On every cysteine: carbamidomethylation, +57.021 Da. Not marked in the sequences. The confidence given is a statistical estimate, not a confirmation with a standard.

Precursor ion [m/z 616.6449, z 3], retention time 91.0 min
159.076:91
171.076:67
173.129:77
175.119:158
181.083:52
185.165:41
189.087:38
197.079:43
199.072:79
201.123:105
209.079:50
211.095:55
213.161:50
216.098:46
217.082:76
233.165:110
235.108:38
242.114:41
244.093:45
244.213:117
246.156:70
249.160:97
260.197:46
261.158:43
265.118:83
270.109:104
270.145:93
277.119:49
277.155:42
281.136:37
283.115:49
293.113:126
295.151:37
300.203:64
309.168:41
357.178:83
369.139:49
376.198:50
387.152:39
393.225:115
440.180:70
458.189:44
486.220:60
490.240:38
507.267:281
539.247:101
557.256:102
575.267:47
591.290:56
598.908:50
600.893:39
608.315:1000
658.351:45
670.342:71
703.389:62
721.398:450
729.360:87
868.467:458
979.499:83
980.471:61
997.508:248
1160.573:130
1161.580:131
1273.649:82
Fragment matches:
m/z 175.119: y1+ +R
m/z 246.156: y2+ +A
m/z 393.225: y3+ +F
m/z 507.267: y4+ +N
m/z 608.315: y5+ +T
m/z 721.398: y6+ +L
m/z 868.467: y7+ +F
m/z 997.508: y8+ +E
m/z 1160.573: y9+ +Y
m/z 1273.649: y10+ +L
m/z 159.076: b2+ +AS
m/z 575.267: b6+
m/z 376.198: y3-NH3+
m/z 490.240: y4-NH3+
m/z 591.290: y5-NH3+
m/z 703.389: y6-H2O+
m/z 979.499: y8-H2O+
m/z 270.109: b3-H2O+
m/z 458.189: b5-H2O+
m/z 557.256: b6-H2O+
m/z 670.342: b7-H2O+
m/z 171.076: int ST-H2O
m/z 173.129: int TV-CO
m/z 185.165: int VL-CO
m/z 189.087: int ST
m/z 199.072: int SE-H2O
m/z 201.123: int TV
m/z 213.161: int VL
m/z 216.098: int TN
m/z 217.082: int SE
m/z 233.165: int FL-CO
m/z 249.160: int LY-CO
m/z 261.158: int FL
m/z 265.118: int YE-CO
m/z 277.119: int EF
m/z 277.155: int LY
m/z 293.113: int YE
m/z 440.180: int YEF
m/z 1161.580: y9+ 13C
Call: ASESTVLYEFLTNFAR
P(correct): 0.99
Calculated monoisotopic mass: 1846.9101 Da
Precursor error: +1.5 ppm
Share of listed intensity explained: 78%
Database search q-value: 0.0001
Source protein: Exportin 1 family protein (EHI_107080, C4M149)
Position in protein: 347-362
Organism: Entamoeba histolytica
Precursor neutral mass: 1846.913 Da
Order not shown by the fragments: A1-S2, E3-V6

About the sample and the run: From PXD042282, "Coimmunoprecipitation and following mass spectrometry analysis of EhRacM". The sample was sourced from Entamoeba histolytica HM-1:IMSS. Sample conditions: strain: HM-1:IMSS; material: trophozoites; genotype: empty vector (pEhEx-HA mock); treatment: DSP crosslinking; medium: BIS medium; extract: anti-HA co-immunoprecipitation eluate. Cleavage enzyme: trypsin. Analysis was carried out on Orbitrap Fusion Lumos.